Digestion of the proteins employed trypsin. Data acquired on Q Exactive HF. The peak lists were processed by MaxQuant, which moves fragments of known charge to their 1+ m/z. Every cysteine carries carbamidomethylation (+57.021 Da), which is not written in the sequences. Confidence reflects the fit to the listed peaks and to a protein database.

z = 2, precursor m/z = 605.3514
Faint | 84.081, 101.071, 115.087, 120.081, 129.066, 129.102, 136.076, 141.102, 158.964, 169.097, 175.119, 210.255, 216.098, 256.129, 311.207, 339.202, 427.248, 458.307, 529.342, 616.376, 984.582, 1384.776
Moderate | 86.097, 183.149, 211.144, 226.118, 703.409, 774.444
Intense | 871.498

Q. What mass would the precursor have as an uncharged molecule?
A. 1208.688 Da, the result of (m/z minus 1.00728) times 2.

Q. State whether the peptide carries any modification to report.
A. Nope.

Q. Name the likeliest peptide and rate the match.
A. GAPLPASSAGLLR
Probability correct: 0.99

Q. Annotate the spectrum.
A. 175.119 y_1, 458.307 y_4, 529.342 y_5, 616.376 y_6, 703.409 y_7, 774.444 y_8, 871.498 y_9, 984.582 y_10, 129.066 b_2, 226.118 b_3, 339.202 b_4, 427.248 y_9-H2O(2+), 101.071 a_2, 311.207 a_4, 141.102 internal AP-CO, 169.097 internal AP, 183.149 internal PL-CO, 211.144 internal PL, 216.098 internal SAG, 256.129 internal PAS, 86.097 imm L/I

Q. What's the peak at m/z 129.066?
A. Ion: b_2. m/z: 129.066. Corresponds to the first 2 residues (GA), charge 1+.

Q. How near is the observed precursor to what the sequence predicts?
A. The calculated m/z equals 605.3511; accordingly, the error equals +0.4 ppm.

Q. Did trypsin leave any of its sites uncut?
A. None present.